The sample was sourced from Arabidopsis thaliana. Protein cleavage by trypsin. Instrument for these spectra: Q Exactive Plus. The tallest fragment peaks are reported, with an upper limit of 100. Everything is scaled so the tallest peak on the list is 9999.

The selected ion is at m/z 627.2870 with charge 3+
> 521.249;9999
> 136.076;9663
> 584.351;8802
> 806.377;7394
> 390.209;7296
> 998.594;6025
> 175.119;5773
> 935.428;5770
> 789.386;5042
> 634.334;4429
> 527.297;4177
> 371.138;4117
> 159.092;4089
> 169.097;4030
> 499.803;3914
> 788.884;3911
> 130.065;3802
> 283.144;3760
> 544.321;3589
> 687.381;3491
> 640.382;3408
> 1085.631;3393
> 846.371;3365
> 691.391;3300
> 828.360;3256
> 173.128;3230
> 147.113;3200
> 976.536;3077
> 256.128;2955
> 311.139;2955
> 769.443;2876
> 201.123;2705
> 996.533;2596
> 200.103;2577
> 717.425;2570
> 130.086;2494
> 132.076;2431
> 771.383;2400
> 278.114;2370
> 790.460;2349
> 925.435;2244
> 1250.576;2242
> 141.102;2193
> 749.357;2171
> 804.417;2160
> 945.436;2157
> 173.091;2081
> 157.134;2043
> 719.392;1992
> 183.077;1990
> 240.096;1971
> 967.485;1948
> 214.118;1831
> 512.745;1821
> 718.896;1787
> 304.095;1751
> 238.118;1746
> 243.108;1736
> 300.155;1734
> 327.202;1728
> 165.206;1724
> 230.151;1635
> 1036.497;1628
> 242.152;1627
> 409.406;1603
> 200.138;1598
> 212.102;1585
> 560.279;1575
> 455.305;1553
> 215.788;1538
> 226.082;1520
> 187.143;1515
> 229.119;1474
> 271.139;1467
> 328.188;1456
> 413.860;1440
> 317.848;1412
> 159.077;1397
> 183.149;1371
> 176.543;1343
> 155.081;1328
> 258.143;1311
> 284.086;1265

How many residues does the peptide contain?
17 amino acid residues.

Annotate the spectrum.
175.119,y1 +R
390.209,y3 +SQ
521.249,y4 +M
634.334,y5 +L
749.357,y6 +D
806.377,y7 +G
935.428,y8 +E
1250.576,y11 +DTV
788.884,y14^2 +PTK
304.095,b3 +DGM
846.371,b8
945.436,b9 +V
828.360,b8-18
327.202,internal-PTK
789.386,y14^2 13C

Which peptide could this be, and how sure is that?
DGMPTKDTVEGDLMSQR
Estimated confidence: 0.99